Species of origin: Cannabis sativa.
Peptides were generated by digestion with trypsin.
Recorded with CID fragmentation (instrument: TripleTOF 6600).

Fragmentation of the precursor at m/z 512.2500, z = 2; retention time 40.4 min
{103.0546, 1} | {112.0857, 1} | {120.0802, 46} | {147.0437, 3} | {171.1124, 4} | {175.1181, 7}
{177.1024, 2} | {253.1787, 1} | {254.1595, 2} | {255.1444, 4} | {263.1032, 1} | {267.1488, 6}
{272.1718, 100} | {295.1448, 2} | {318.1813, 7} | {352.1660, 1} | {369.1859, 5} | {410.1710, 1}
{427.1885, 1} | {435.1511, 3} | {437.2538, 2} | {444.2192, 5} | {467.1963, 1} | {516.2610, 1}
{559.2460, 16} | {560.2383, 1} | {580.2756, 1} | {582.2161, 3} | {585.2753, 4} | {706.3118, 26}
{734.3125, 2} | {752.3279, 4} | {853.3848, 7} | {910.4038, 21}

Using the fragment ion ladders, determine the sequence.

Precursor: m/z 512.2500; charge: 2+; neutral mass: 1022.485 Da.

y series | from C-terminus | start H2O + H+ (19.018):
y1 175.1181: +156.1003 = R
y2 272.1718: +97.0537 = P
y4 444.2192: +172.0474 = a gap that fits D + G (order open)
y5 559.2460: +115.0268 = D
y6 706.3118: +147.0658 = F
y7 853.3848: +147.0730 = F
y8 910.4038: +57.0190 = G
Mass difference, last y ion to MH+: 113.09 = L/I

b ions, from the N-terminus, starting at a proton (1.007):
b2 171.1124: +170.1051 = a gap that fits A + V, or G + L/I (order open)
b3 318.1813: +147.0689 = F
b5 580.2756: +262.0943 = a gap that fits D + F, or M + M (order open)
b7 752.3279: +172.0523 = a gap that fits D + G (order open)
Last b -> MH+ - H2O (whole peptide): 253.15 = a gap that fits P + R (order open)

Together the steps give LGFFD[172.0523]PR, with each open stretch written as its mass. L is written for L/I.

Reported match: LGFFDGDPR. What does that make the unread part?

The gap of 172.0523 is GD, calculated 172.048.
Peptide mass: 1022.482 Da (calculated).

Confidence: 99%
Explained peaks:
R-NH3 immonium 112.09
F immonium 120.08
b2 171.11
y1 175.12
y2-H2O 254.16
y2-NH3 255.14
FD internal 263.10
FF-CO internal 267.15
y2 272.17
FF internal 295.14
b3 318.18
GFF internal 352.17
y3-H2O 369.19
FFD internal 410.17
y7++ 427.19
FDGD internal 435.15
y4 444.22
y5 559.25
b5 580.28
y6 706.31
b7-H2O 734.31
b7 752.33
y7 853.38
y8 910.40